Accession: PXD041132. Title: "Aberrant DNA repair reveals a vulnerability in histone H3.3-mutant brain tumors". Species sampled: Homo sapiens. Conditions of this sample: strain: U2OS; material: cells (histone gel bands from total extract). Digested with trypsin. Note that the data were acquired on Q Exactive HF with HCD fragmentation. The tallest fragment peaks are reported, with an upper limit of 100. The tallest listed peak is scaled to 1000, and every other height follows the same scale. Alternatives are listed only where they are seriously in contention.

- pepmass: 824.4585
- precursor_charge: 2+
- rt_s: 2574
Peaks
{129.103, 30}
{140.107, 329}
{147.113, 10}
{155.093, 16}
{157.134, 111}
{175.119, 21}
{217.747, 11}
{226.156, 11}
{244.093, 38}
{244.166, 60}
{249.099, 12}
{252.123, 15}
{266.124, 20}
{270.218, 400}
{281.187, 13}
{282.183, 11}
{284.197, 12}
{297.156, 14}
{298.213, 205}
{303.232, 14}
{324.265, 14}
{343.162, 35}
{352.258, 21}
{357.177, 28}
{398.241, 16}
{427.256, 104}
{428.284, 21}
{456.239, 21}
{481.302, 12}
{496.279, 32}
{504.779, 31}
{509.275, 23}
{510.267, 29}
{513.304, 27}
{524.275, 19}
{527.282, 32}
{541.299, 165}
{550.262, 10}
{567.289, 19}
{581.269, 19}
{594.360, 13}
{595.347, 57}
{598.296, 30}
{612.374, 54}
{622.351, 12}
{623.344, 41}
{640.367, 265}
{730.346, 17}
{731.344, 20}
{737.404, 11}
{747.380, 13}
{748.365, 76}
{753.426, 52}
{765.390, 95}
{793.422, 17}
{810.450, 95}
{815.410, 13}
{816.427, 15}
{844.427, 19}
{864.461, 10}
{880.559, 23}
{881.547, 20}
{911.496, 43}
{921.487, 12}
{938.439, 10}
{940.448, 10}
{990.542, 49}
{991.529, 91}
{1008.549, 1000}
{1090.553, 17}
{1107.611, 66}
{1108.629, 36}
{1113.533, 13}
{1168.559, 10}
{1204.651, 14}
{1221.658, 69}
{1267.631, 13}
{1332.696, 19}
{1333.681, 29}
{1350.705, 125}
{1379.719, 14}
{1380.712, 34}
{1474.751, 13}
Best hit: K(prop)IENVPTGPNNK(prop)PK
Conf.: very likely, 90%
PTMs: propionylation on K1 and propionylation on K12; Formula: C73H122N20O23; Error: +2.0 ppm; Share of listed intensity explained: 72%; Protein's organism: Homo sapiens; Neutral mass: 1646.902 Da; Residues the ladder does not order: K1-I2, P9-N11
Peak assignments:
147.113,y1
244.166,y2
428.284,y3
753.426,y6
810.450,y7
911.496,y8
1008.549,y9
504.779,y9^2
1107.611,y10
1221.658,y11
1350.705,y12
298.213,b2
427.256,b3
541.299,b4
640.367,b5
129.103,y1-H2O
226.156,y2-H2O
793.422,y7-NH3
990.542,y9-H2O
991.529,y9-NH3
1332.696,y12-H2O
1333.681,y12-NH3
281.187,b2-NH3
524.275,b4-NH3
622.351,b5-H2O
623.344,b5-NH3
157.134,a1
270.218,a2
513.304,a4
612.374,a5
244.093,internal EN
282.183,internal K(prop)P
343.162,internal ENV
357.177,internal IEN
510.267,internal PNNK(prop)
581.269,internal PTGPNN